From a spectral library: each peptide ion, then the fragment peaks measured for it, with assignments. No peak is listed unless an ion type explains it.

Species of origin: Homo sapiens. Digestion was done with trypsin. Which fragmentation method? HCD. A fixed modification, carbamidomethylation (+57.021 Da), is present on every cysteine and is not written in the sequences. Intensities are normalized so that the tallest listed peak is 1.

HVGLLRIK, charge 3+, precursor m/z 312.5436
BEGIN PEAKS
110.072=1.00 <H immonium>
112.087=0.04 <R-NH3 immonium>
129.102=0.27 <y1-H2O>
130.086=0.23 <y1-NH3>
147.113=0.25 <y1>
209.140=0.41 <a2>
237.134=0.25 <b2>
260.196=0.02 <y2>
265.194=0.04 <y4 2+>
276.145=0.21 <b3-H2O>
294.156=0.22 <b3>
321.735=0.02 <y5 2+>
338.717=0.24 <b6 2+>
350.247=0.07 <y6 2+>
379.246=0.05 <a4>
395.259=0.01 <b7 2+>
398.288=0.02 <y3-H2O>
399.271=0.11 <y3-NH3>
399.780=0.02 <y7 2+>
407.238=0.14 <b4>
416.297=0.13 <y3>
440.300=0.10 <internal GLLR>
511.368=0.06 <y4-H2O>
512.357=0.10 <y4-NH3>
520.323=0.01 <b5>
529.382=0.23 <y4>
642.466=0.04 <y5>
682.459=0.04 <y6-NH3>
699.489=0.20 <y6>
END PEAKS
Est. probability: 99%

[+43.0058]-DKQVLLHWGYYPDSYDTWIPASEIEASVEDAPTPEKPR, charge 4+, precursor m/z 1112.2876
BEGIN PEAKS
136.075=0.13 <Y immonium>
141.102=0.09 <internal PA-CO>
159.091=0.23 <W immonium>
169.097=0.08 <internal PA>
272.171=0.24 <y2>
287.134=0.07 <b2>
288.134=0.10 <internal TW>
300.118=0.13 <internal PDS>
385.171=0.37 <internal PASE>
400.265=0.11 <y3>
415.192=0.10 <b3>
448.253=0.07 <y8 2+>
463.182=0.08 <internal YPDS>
498.256=0.19 <internal PASEI>
514.261=0.08 <b4>
578.206=0.23 <internal PDSYD>
626.360=0.35 <y5>
627.296=0.18 <internal PASEIE>
675.000=0.06 <y19 3+>
679.254=0.06 <internal PDSYDT>
727.409=0.06 <y6>
824.460=0.64 <y7>
877.485=0.14 <b7>
895.496=0.54 <y8>
927.954=0.10 <y17 2+>
1002.995=0.11 <y19-H2O 2+>
1010.524=0.27 <y9>
1011.999=1.00 <y19 2+>
1053.977=0.09 <b17-H2O 2+>
1063.567=0.10 <b8>
1068.544=0.15 <y20 2+>
1139.563=0.32 <y10>
1204.042=0.07 <b19-NH3 2+>
1238.630=0.18 <y11>
1283.647=0.12 <b10>
1325.664=0.24 <y12>
1396.705=0.35 <y13>
1429.677=0.11 <b11-NH3>
1446.715=0.24 <b11>
1525.753=0.29 <y14>
1638.812=0.09 <y15>
END PEAKS
Est. probability: 98%

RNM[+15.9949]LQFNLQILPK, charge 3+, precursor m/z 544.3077
BEGIN PEAKS
101.072=0.22 <Q immonium>
120.081=1.00 <F immonium>
129.102=0.58 <y1-H2O>
130.087=0.15 <y1-NH3>
147.113=0.27 <y1>
200.140=0.09 <internal NL-CO>
201.085=0.09 <b3-NH3 2+>
209.597=0.35 <b3 2+>
214.155=0.09 <internal LQ-CO>
226.155=0.19 <y2-H2O>
228.134=0.10 <internal NL>
242.150=0.31 <internal LQ>
244.166=0.81 <y2>
262.119=0.14 <internal FN>
271.151=0.16 <b2>
354.188=0.08 <b3-CH4SO>
355.233=0.14 <internal LQI>
356.193=0.13 <internal NLQ>
357.249=0.14 <y3>
375.204=0.08 <internal FNL>
418.187=0.71 <b3>
467.272=0.07 <b4-CH4SO>
469.276=0.10 <internal NLQI>
503.275=0.27 <a4>
531.270=0.35 <b4>
595.332=0.22 <b5-CH4SO>
598.397=0.07 <y5>
631.335=0.06 <a5>
659.329=0.31 <b5>
806.392=0.06 <b6>
856.446=0.09 <b7-CH4SO>
920.443=0.09 <b7>
END PEAKS
Est. probability: 99%